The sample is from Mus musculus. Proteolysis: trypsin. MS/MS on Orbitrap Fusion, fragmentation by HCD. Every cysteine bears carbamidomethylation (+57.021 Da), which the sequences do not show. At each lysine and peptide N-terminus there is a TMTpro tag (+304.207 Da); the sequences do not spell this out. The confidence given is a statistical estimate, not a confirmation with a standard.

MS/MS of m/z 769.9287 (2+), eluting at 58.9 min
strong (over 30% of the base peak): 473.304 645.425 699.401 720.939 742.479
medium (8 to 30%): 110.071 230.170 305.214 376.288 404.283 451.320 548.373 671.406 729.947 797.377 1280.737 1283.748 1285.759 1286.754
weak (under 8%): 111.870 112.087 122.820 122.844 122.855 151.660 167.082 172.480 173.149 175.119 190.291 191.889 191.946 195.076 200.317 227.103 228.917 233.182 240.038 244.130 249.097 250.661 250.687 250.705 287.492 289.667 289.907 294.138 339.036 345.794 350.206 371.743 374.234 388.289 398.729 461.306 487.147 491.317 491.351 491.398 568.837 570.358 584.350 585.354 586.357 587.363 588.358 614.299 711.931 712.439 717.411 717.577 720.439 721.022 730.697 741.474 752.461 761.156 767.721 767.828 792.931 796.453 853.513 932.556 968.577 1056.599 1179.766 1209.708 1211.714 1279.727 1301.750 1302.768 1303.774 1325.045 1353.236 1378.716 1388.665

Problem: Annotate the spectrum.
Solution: y1+ +K at 451.320, y2+ +P at 548.373, y3+ +P at 645.425, y4+ +P at 742.479, y4++ at 371.743, y6+ +PE at 968.577, b1+ +V at 404.283, b4+ +S(ph)PE at 797.377, y5-H2O+ at 853.513, b2-H3PO4+ at 473.304, b3-H3PO4+ at 570.358, b4-H3PO4+ at 699.401, b5-H3PO4+ at 796.453, a1+ at 376.288, parent-H3PO4++ at 720.939, internal PE at 227.103, cleaved tag at 305.214

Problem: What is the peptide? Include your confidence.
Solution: VS(ph)PEPPPK
Estimated confidence: 99%

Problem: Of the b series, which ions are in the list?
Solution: b1 and b4.

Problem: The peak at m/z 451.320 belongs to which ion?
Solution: What appears at m/z 451.320 is y1+, namely the last residue (K), charge 1+.